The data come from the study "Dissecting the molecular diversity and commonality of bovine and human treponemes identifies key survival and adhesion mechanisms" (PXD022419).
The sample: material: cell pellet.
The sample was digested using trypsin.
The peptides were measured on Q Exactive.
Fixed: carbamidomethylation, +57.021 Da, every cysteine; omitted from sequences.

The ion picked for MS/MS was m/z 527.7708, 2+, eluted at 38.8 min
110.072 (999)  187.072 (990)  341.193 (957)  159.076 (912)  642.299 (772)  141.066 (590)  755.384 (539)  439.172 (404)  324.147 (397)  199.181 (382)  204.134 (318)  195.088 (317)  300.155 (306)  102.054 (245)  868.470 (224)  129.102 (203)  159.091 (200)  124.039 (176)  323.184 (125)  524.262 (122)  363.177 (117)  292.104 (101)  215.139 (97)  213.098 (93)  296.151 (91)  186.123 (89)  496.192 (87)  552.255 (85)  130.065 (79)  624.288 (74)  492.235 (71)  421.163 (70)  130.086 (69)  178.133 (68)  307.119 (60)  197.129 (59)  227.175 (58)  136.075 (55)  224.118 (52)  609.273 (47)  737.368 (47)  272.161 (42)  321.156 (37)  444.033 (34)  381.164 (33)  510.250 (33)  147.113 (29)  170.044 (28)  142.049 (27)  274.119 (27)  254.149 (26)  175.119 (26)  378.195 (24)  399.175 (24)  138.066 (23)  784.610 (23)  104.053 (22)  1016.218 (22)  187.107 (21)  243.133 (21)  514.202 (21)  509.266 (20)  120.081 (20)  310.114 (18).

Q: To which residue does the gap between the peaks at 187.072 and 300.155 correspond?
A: Spacing 113.083 -> leucine or isoleucine (L/I), residue mass 113.084.

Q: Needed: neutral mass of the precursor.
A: First m/z − 1.00728, then × 2: 1053.527 Da.

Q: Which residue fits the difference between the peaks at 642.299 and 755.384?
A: The two peaks differ by 113.085; this matches leucine or isoleucine (L/I), residue mass 113.084.

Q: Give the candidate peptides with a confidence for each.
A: GELIDWHGK
Posterior probability: 0.99

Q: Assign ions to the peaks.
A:
147.11  y1
204.13  y2
341.19  y3
642.30  y5
755.38  y6
378.20  y6++
868.47  y7
187.07  b2
300.16  b3
129.10  y1-H2O
130.09  y1-NH3
186.12  y2-H2O
187.11  y2-NH3
323.18  y3-H2O
509.27  y4-H2O
624.29  y5-H2O
737.37  y6-H2O
159.08  a2
272.16  a3
195.09  int(HG)
199.18  int(LI-CO)
215.14  int(EL-CO)
227.18  int(LI)
243.13  int(EL)
296.15  int(WH-CO)
324.15  int(WH)
381.16  int(WHG)
439.17  int(DWH)
496.19  int(DWHG)
552.26  int(IDWH)
102.05  imm E
110.07  imm H
159.09  imm W

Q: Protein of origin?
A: Phosphoenolpyruvate carboxykinase [GTP] (pckG, A0A0B7H049, Treponema phagedenis), residues 357 to 365.

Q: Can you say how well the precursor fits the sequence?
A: Calculation gives m/z 527.7694, hence an error of +2.6 ppm.

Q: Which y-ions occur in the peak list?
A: y1, y2, y3, y5, y6 and y7.

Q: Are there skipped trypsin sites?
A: The peptide contains none.